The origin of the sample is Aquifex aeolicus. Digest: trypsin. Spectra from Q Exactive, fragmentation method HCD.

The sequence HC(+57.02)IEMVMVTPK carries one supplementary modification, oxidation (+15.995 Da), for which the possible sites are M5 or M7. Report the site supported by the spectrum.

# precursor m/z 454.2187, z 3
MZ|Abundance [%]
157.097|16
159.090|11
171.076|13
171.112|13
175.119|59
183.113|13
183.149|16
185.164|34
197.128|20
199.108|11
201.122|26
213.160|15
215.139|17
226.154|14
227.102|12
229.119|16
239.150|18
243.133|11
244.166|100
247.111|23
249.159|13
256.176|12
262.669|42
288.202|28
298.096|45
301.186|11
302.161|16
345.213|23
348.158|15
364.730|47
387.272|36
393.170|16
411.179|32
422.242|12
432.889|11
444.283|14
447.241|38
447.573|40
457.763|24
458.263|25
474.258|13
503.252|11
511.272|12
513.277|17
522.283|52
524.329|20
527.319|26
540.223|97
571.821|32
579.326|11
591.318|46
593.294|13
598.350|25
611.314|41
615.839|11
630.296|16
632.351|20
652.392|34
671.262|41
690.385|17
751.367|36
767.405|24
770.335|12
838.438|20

The ions y5 at 591.318, b5 at 671.262 and y6 at 690.385 fit M7 and not M5. M7 is the site: HC(+57.02)IEMVM(+15.99)VTPK.

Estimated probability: 0.99
Annotation: y2 = 244.166, b4 = 540.223, y5 = 591.318, b2 = 298.096, b5 = 671.262, b3 = 411.179, y5-CH4SO = 527.319, y3 = 345.213, y6 = 690.385, b3-H2O = 393.170, internal M(+15.99)VT = 348.158, y2-H2O = 226.154, y4 = 444.283, b6 = 770.335, precursor-CH4SO+++ = 432.889